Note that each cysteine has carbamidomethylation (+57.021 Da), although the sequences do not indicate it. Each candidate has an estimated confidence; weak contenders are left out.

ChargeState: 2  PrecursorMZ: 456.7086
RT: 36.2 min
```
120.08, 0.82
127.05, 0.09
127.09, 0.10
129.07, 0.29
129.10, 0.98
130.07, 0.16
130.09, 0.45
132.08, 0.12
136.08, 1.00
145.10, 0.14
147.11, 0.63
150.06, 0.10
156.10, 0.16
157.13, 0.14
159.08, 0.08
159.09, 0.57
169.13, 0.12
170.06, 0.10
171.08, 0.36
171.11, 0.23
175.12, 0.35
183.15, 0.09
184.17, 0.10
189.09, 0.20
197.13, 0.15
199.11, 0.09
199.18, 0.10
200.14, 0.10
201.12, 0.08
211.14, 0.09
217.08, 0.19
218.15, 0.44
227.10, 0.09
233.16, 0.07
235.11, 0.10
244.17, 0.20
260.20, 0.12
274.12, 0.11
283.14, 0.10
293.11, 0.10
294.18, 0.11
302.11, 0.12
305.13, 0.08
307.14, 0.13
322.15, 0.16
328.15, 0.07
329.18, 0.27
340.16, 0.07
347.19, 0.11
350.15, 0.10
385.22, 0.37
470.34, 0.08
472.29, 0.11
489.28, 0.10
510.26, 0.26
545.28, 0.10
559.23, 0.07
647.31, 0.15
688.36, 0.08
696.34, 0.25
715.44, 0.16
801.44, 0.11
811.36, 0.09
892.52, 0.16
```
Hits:
* TDWYEAK, high, 99%
Modified residues: none; Elemental formula: C42H57N9O14; Theoretical neutral mass: 911.4025 Da; Share of listed intensity explained: 44%; Backbone bonds with an ion: 6 of 6
Peak annotations: y1-H2O = 129.10; y1-NH3 = 130.09; Imm-Y = 136.08; y1 = 147.11; Imm-W = 159.09; a2 = 189.09; y2-H2O = 200.14; y2-NH3 = 201.12; b2 = 217.08; y2 = 218.15; y3-H2O = 329.18; y5-NH3²⁺ = 340.16; y3 = 347.19; y4 = 510.26; y5 = 696.34; y6 = 811.36

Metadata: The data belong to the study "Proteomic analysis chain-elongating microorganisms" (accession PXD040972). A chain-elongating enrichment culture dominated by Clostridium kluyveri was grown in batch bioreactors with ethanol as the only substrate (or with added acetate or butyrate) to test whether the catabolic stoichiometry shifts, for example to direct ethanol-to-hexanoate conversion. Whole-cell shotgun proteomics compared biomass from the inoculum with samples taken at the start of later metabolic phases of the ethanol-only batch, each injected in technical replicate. Conditions of this sample: organism: Clostridium kluyveri-dominated enrichment culture; material: cell pellet; medium: mineral medium. The sample was digested using trypsin. Spectra were recorded on Q Exactive using HCD fragmentation.